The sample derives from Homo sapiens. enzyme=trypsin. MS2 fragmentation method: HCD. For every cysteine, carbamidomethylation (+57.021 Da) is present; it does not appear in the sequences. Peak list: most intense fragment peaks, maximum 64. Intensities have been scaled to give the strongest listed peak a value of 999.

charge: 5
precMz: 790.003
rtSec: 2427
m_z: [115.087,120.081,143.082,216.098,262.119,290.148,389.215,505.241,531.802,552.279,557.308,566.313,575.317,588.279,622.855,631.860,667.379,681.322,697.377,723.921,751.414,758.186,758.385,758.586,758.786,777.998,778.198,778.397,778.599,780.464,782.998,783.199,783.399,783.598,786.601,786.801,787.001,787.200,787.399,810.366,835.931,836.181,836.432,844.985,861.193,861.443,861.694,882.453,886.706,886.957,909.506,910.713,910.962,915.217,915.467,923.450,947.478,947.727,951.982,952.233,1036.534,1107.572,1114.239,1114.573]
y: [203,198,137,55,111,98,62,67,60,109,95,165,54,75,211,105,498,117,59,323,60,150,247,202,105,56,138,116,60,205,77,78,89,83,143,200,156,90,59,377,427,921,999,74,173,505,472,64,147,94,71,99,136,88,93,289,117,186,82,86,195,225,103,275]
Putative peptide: (carb)-VFNTTPDDLDLHVIYDVSHNIAKVEQHVVDGKER
Match confidence: 60%
Measured neutral mass: 3944.979 Da
Fragment matches: 115.087 a1, 120.081 immonium F, 143.082 b1, 290.148 b2, 505.241 b4, 588.279 b5-H2O, 786.601 prec-NH3⁵⁺, 786.801 prec-NH3⁵⁺ isotope, 787.001 prec-NH3⁵⁺ 2nd isotope, 787.200 prec-NH3⁵⁺ 3rd isotope, 1114.239 y29³⁺, 1114.573 y29³⁺ isotope